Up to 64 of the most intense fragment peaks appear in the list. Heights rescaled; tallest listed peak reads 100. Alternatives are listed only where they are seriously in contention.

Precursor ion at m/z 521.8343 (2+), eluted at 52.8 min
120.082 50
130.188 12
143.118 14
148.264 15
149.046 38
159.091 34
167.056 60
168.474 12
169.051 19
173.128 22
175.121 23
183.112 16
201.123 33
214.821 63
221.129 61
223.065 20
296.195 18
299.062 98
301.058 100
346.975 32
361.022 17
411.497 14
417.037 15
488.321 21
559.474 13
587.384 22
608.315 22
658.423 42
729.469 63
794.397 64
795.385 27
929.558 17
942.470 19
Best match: LSLAAVTVLR
Conf.: 0.99
PTMs: none | Chemical formula: C47H87N13O13 | Theoretical neutral mass: 1041.6546 Da | Mass error: -0.6 ppm | Explained intensity: 24% | Backbone bonds with an ion: 6 of 9 | Protein: Vitamin B12-dependent ribonucleoside-diphosphate reductase (nrdZ, P9WH77) | Neutral mass: 1041.654 Da
Fragment assignments:
m/z 173.128: a2+
m/z 175.121: y1+
m/z 183.112: b2-H2O+
m/z 201.123: b2+
m/z 296.195: b3-H2O+
m/z 488.321: y4+
m/z 587.384: y5+
m/z 658.423: y6+
m/z 729.469: y7+

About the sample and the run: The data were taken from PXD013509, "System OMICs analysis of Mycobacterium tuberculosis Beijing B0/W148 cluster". Sample organism: Mycobacterium tuberculosis. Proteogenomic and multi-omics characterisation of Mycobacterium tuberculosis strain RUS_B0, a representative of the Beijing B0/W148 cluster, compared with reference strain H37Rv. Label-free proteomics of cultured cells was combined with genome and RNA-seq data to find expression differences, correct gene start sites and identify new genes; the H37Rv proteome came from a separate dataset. Cells grown statically in Middlebrook 7H9 with OADC, bead-beating lysis, SDS/DTT, 1D SDS-PAGE, in-gel trypsin digestion (fractionated or total load), C18 cleanup; nano-LC C18 with Q Exactive HF, data-dependent top-25 HCD. Experimental condition: material: cells; medium: Middlebrook 7H9 with OADC; extract: whole-cell lysate, in-gel trypsin digest. Protease for the digest: trypsin.